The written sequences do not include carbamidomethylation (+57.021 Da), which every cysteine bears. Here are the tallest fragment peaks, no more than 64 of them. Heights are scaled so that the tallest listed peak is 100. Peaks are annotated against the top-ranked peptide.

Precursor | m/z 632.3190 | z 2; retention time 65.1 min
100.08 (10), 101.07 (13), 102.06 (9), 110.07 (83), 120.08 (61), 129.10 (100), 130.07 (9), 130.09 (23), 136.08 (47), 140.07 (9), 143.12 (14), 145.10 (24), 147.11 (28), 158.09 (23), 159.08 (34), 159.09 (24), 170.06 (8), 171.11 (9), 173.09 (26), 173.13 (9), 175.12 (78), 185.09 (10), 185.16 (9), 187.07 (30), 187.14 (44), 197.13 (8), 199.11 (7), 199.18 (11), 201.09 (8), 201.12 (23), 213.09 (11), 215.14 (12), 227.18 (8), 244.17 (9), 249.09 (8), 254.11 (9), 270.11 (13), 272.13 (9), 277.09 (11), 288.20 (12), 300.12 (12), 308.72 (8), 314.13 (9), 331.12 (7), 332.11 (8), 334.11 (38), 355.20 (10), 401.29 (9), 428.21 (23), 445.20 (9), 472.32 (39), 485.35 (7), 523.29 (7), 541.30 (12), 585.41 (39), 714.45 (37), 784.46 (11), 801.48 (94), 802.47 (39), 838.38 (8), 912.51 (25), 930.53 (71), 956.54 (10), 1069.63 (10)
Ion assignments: no ion series assigned
Rank 1: no peptide assigned
Observed mass: 1262.623 Da

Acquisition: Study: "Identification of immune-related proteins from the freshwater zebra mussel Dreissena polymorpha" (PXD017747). The sample under study is from Dreissena polymorpha. The protease used was trypsin. The measurements were made on Q Exactive HF.